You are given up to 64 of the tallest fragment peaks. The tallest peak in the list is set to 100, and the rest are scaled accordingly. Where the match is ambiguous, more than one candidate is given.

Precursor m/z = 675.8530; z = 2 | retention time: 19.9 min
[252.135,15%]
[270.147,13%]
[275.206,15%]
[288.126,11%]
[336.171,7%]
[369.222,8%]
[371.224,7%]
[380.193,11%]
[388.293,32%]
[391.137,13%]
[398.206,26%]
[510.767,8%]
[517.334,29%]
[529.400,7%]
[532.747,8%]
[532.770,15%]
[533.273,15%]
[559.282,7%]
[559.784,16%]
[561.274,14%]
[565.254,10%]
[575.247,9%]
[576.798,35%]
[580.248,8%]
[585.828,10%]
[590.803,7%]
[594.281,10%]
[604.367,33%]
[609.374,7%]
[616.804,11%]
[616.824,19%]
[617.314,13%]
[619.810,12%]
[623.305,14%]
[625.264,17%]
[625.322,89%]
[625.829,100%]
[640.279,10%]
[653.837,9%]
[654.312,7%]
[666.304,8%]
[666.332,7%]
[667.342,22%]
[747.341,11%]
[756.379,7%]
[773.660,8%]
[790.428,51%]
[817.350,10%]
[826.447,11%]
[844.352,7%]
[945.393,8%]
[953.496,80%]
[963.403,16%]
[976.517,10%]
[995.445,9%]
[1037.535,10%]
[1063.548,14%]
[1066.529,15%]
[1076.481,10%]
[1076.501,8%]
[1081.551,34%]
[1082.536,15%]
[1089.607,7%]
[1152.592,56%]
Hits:
#1 INSM(ox)VEGSELKK [40%]
Neutral mass: 1349.691 Da
Annotation:
| m/z | ion |
|---|---|
| 275.21 | y2 |
| 388.29 | y3 |
| 398.21 | b4-CH4SO |
| 517.33 | y4 |
| 533.27 | a5 |
| 561.27 | b5 |
| 594.28 | b11-NH3^2 |
| 604.37 | y5 |
| 667.34 | parent-NH3^2 |
| 747.34 | b7 |
| 790.43 | y7 |
| 817.35 | b8-NH3 |
| 945.39 | b9-H2O |
| 963.40 | b9 |
| 1076.50 | b10 |

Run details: The sample originates from Homo sapiens. Sample conditions: material: cerebral cortex; clinical group: Alzheimer disease; extract: sarkosyl-insoluble fraction. Digestion was done with trypsin. Spectra from timsTOF Pro.